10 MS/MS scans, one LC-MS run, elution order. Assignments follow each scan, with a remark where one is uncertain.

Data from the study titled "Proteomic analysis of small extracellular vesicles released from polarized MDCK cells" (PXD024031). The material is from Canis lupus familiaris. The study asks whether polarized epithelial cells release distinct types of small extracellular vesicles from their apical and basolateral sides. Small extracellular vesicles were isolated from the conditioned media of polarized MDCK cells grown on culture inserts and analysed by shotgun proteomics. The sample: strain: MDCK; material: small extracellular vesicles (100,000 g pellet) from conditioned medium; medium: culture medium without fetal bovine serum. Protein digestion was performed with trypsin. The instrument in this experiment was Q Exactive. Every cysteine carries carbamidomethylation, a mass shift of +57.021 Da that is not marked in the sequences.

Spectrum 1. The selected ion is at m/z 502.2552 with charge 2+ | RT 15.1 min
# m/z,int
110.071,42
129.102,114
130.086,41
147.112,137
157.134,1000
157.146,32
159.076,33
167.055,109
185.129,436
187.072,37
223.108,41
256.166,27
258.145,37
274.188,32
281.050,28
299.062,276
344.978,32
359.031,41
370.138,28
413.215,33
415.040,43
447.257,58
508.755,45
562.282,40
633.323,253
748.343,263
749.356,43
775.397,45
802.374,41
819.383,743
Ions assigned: 147.112 y1, 447.257 y4, 562.282 y5, 633.323 y6, 748.343 y7, 819.383 y8, 185.129 b2, 256.166 b3, 129.102 y1-H2O, 130.086 y1-NH3, 157.134 a2, 159.076 int AD-CO, 187.072 int AD
Ranking: {"ALADADNSVK": "99%"}
PTMs: none
Molecular formula: C41H70N12O17
Bond coverage: 6 of 9
Precursor neutral mass: 1002.496 Da

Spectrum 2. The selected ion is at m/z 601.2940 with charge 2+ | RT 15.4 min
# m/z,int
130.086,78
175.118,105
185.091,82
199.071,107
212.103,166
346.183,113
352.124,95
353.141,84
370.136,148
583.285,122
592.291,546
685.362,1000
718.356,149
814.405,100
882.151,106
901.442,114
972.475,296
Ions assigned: 175.118 y1, 346.183 y3, 685.362 y6, 814.405 y7, 901.442 y8, 972.475 y9, 212.103 b2-H2O, 592.291 precursor-H2O^2
Ranking: {"QTASEPLENGR": "99%"}
PTMs: none
Molecular formula: C48H80N16O20
Bond coverage: 6 of 10
Precursor neutral mass: 1200.573 Da

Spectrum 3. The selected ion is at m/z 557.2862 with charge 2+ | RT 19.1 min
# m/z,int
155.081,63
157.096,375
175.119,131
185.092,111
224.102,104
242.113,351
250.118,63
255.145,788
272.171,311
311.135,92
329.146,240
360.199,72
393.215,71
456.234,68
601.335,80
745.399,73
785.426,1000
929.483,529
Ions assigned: 175.119 y1, 360.199 y3, 785.426 y7, 393.215 y7^2, 929.483 y9, 185.092 b2, 242.113 b3, 329.146 b4, 456.234 y9-H2O^2, 224.102 b3-H2O, 311.135 b4-H2O, 157.096 a2, 155.081 int PG
Ranking: {"SPGSPTNLANR": "99%"}
PTMs: none
Molecular formula: C45H76N16O17
Bond coverage: 5 of 10
Precursor neutral mass: 1112.558 Da

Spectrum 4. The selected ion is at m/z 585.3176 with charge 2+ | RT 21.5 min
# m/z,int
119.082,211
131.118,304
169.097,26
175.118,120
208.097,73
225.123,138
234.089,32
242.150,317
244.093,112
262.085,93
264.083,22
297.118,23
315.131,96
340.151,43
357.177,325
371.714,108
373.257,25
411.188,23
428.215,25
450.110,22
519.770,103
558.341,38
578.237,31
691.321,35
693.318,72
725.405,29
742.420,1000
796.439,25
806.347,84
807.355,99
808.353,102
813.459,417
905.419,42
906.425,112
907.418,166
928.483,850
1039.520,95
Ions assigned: 175.118 y1, 742.420 y7, 371.714 y7^2, 928.483 y9, 242.150 b2, 428.215 b4, 1039.520 y10-NH3, 519.770 y10-H2O^2, 225.123 b2-NH3, 411.188 b4-NH3, 297.118 int QGE-H2O, 315.131 int QGE
Ranking: {"LQGESPLAQAR": "90%"}
PTMs: none
Molecular formula: C49H84N16O17
Bond coverage: 3 of 10
Precursor neutral mass: 1168.621 Da
Probable co-eluting peptide: TCVDINECR (2+, m/z 583.75): 262.085 b2, 578.237 y4, 691.321 y5, 806.347 y6, 905.419 y7

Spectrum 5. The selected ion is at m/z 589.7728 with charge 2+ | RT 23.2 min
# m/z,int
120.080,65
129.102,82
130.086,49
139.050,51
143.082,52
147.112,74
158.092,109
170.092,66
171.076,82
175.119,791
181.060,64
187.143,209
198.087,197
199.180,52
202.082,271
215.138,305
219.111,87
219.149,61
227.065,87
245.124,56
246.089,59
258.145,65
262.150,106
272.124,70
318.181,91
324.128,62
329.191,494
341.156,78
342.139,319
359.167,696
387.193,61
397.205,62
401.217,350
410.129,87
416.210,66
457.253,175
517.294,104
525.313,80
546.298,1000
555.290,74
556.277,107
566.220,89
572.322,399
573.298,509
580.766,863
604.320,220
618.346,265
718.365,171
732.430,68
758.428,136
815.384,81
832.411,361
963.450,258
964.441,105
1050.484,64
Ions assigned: 175.119 y1, 329.191 y3, 457.253 y4, 604.320 y5, 718.365 y6, 832.411 y7, 963.450 y8, 1050.484 y9, 158.092 y1-NH3, 815.384 y7-NH3, 198.087 b2-H2O, 580.766 precursor-H2O^2, 120.080 immonium F
Ranking: {"QSMNNFQGPR": "99%"}
PTMs: none
Molecular formula: C48H75N17O16S
Bond coverage: 8 of 9
Precursor neutral mass: 1177.531 Da

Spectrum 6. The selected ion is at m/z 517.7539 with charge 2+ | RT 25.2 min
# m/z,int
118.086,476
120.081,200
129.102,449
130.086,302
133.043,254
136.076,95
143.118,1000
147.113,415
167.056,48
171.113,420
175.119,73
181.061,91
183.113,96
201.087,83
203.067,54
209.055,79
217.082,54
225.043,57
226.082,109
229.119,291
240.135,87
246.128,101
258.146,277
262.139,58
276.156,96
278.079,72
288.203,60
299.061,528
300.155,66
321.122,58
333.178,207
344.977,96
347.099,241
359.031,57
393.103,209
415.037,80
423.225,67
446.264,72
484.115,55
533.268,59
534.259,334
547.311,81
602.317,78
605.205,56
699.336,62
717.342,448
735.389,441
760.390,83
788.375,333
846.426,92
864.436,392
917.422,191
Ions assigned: 118.086 y1, 602.317 b6, 717.342 b7, 788.375 b8, 917.422 b9, 229.119 y2-H2O, 300.155 y3-H2O, 183.113 b2-NH3, 699.336 b7-H2O
Ranking: {"KADSSLDAEV": "90%"}
PTMs: none
Molecular formula: C42H71N11O19
Bond coverage: 4 of 9
Precursor neutral mass: 1033.493 Da

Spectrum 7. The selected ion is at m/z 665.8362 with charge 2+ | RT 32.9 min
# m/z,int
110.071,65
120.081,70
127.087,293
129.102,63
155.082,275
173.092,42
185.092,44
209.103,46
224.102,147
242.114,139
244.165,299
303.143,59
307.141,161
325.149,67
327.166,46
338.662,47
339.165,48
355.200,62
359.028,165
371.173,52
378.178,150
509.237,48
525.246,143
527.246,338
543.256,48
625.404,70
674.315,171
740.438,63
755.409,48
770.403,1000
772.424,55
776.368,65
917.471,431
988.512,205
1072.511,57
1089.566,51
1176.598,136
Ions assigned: 244.165 y2, 770.403 y8, 917.471 y9, 988.512 y10, 1089.566 y11, 1176.598 y12, 155.082 b2, 242.114 b3, 129.102 y1-H2O, 355.200 y3-H2O, 224.102 b3-H2O, 325.149 b4-H2O, 543.256 b6-H2O, 127.087 a2, 173.092 int TA, 185.092 int PS, 327.166 int PSAA, 527.246 int PSAAAE, 120.081 immonium F
Ranking: {"GPSTAFPSAAAEPK": "90%"}
PTMs: none
Molecular formula: C59H91N15O20
Bond coverage: 6 of 13
Precursor neutral mass: 1329.658 Da

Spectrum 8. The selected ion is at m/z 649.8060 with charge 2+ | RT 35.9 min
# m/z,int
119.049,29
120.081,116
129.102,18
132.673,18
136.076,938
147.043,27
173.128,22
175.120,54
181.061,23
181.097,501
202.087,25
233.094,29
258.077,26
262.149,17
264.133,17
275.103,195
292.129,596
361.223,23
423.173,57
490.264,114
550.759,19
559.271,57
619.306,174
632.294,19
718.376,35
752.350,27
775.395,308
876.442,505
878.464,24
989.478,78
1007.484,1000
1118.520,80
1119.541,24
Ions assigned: 175.120 y1, 262.149 y2, 361.223 y3, 490.264 y4, 619.306 y5, 718.376 y6, 775.395 y7, 876.442 y8, 1007.484 y9, 292.129 b2, 423.173 b3, 989.478 y9-H2O, 1118.520 y10-NH3, 559.271 y10-H2O^2, 275.103 b2-NH3, 264.133 a2, 233.094 int MT, 136.076 immonium Y
Ranking: {"YQMTGVEEVSR": "99%"}
PTMs: none
Molecular formula: C54H87N15O20S
Bond coverage: 9 of 10
Precursor neutral mass: 1297.597 Da

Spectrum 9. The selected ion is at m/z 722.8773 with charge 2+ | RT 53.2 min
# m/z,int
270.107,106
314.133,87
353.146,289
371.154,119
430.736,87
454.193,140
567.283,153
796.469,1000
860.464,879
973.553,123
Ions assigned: 860.464 y8, 430.736 y8^2, 973.553 y9, 314.133 b3, 371.154 b4, 796.469 y8-CH4SO, 353.146 b4-H2O, 454.193 b5-H2O, 567.283 b6-H2O, 270.107 int PDG
Ranking: {"TPDGTLPGSLM[+15.9949]LAR": "85%"}
PTMs: oxidation on M11
Molecular formula: C61H105N17O21S
Bond coverage: 4 of 13
Precursor neutral mass: 1443.740 Da

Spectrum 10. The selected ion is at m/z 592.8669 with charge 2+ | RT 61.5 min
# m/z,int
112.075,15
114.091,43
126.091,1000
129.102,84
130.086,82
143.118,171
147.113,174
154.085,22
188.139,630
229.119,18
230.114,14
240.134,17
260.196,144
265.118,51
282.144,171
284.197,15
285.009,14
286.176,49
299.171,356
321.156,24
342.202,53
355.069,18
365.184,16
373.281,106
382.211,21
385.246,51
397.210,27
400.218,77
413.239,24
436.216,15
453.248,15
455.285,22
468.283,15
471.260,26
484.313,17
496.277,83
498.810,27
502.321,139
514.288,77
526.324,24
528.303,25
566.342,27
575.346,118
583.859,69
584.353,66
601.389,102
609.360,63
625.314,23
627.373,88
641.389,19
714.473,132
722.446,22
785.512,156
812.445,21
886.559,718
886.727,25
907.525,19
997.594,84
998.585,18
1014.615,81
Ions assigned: 147.113 y1, 260.196 y2, 373.281 y3, 502.321 y4, 785.512 y7, 886.559 y8, 299.171 b3, 400.218 b4, 812.445 b8, 129.102 y1-H2O, 130.086 y1-NH3, 484.313 y4-H2O, 282.144 b3-NH3, 382.211 b4-H2O, 907.525 b9-H2O, 583.859 precursor-H2O^2, 584.353 precursor-NH3^2, 284.197 int VAL, 286.176 int ALT, 385.246 int ALTV, 413.239 int VALE
Ranking: {"NALTVALEILK": "70%", "NALTAVLEILK": "25%"}
The peaks leave doubt about the order of one residue pair.
Precursor neutral mass: 1183.719 Da